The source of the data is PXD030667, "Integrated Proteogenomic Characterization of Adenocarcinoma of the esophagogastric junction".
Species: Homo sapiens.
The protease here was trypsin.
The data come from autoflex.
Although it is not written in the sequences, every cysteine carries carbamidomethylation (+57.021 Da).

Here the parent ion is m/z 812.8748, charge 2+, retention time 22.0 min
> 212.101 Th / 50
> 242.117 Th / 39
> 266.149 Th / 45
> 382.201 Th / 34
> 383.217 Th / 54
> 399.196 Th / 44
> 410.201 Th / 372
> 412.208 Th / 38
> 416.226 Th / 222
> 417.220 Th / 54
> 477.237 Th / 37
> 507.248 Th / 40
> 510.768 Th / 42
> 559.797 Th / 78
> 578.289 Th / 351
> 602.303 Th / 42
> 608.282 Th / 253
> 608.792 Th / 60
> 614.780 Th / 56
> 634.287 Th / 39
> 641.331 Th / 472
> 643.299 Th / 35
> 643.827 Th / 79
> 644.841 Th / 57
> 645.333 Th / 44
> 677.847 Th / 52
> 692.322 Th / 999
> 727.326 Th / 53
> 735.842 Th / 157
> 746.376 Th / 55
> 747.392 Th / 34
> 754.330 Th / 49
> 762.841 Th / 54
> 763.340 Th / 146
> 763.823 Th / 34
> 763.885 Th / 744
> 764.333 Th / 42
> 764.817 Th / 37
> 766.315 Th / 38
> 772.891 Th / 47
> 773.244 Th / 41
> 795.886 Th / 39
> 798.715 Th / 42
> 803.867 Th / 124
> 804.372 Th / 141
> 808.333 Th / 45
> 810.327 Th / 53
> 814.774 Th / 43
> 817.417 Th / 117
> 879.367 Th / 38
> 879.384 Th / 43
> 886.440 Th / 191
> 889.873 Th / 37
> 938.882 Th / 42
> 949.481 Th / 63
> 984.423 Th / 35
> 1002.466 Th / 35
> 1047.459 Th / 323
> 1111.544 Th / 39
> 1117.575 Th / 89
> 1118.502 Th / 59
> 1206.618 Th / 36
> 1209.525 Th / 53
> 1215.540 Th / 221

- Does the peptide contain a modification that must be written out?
  Yes, phosphorylation on S11.

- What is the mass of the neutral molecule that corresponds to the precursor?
  Using (m/z − 1.00728) × 2, the mass is 1623.735 Da.

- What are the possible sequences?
  GPSPAPAPAAS[Phospho]PQPGSR (prob. 0.95)

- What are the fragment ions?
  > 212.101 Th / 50 ?
> 242.117 Th / 39 b3
> 266.149 Th / 45 int PAP
> 382.201 Th / 34 ?
> 383.217 Th / 54 ?
> 399.196 Th / 44 y4-NH3
> 410.201 Th / 372 b5
> 412.208 Th / 38 ?
> 416.226 Th / 222 y4
> 417.220 Th / 54 ?
> 477.237 Th / 37 ?
> 507.248 Th / 40 b6
> 510.768 Th / 42 y11-H3PO4^2
> 559.797 Th / 78 ?
> 578.289 Th / 351 b7
> 602.303 Th / 42 ?
> 608.282 Th / 253 y12^2
> 608.792 Th / 60 ?
> 614.780 Th / 56 ?
> 634.287 Th / 39 ?
> 641.331 Th / 472 y6
> 643.299 Th / 35 ?
> 643.827 Th / 79 ?
> 644.841 Th / 57 ?
> 645.333 Th / 44 ?
> 677.847 Th / 52 ?
> 692.322 Th / 999 y14^2
> 727.326 Th / 53 y15-NH3^2
> 735.842 Th / 157 y15^2
> 746.376 Th / 55 b9
> 747.392 Th / 34 ?
> 754.330 Th / 49 ?
> 762.841 Th / 54 ?
> 763.340 Th / 146 ?
> 763.823 Th / 34 ?
> 763.885 Th / 744 precursor-H3PO4^2
> 764.333 Th / 42 ?
> 764.817 Th / 37 ?
> 766.315 Th / 38 ?
> 772.891 Th / 47 ?
> 773.244 Th / 41 ?
> 795.886 Th / 39 ?
> 798.715 Th / 42 ?
> 803.867 Th / 124 precursor-H2O^2
> 804.372 Th / 141 precursor-NH3^2
> 808.333 Th / 45 y7
> 810.327 Th / 53 ?
> 814.774 Th / 43 ?
> 817.417 Th / 117 b10
> 879.367 Th / 38 y8
> 879.384 Th / 43 ?
> 886.440 Th / 191 b11-H3PO4
> 889.873 Th / 37 ?
> 938.882 Th / 42 ?
> 949.481 Th / 63 y10-H3PO4
> 984.423 Th / 35 b11
> 1002.466 Th / 35 ?
> 1047.459 Th / 323 y10
> 1111.544 Th / 39 b13-H3PO4
> 1117.575 Th / 89 y12-H3PO4
> 1118.502 Th / 59 y11
> 1206.618 Th / 36 ?
> 1209.525 Th / 53 b13
> 1215.540 Th / 221 y12

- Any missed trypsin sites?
  The peptide contains none.